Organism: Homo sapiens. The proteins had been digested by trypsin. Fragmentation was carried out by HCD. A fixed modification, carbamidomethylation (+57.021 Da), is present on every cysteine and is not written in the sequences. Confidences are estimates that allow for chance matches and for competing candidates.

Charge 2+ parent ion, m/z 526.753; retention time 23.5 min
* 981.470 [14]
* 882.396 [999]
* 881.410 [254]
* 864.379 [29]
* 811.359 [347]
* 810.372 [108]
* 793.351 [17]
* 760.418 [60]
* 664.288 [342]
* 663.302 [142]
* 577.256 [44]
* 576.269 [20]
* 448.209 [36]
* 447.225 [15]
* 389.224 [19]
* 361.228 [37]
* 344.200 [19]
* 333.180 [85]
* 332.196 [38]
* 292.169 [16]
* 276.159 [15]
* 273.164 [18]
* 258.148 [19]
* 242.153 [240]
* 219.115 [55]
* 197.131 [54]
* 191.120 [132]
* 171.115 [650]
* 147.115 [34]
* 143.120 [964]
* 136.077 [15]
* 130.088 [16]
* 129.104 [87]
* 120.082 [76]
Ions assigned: 147.115 y1 +K; 276.159 y2 +Q[+0.9840]; 333.180 y3 +G; 448.209 y4 +D; 577.256 y5 +E; 664.288 y6 +S; 811.359 y7 +F; 882.396 y8 +A; 981.470 y9 +V; 171.115 b2 +AV; 242.153 b3 +A; 389.224 b4 +F; 129.104 y1-H2O; 130.088 y1-NH3; 258.148 y2-H2O; 793.351 y7-H2O; 864.379 y8-H2O; 143.120 a2; 361.228 a4; 191.120 int(AF-CO); 219.115 int(AF); 120.082 imm F
Best match: AVAFSEDGQ[+0.9840]K (prob. 0.99)
Molecular formula: C45H69N11O18
Calculated monoisotopic mass: 1051.4822 Da
Matched intensity: 85%
From protein: WD repeat-containing protein 55 (WDR55, Q9H6Y2)
Location: 89-98
Neutral mass: 1051.491 Da
Order not fixed by the main ion series: none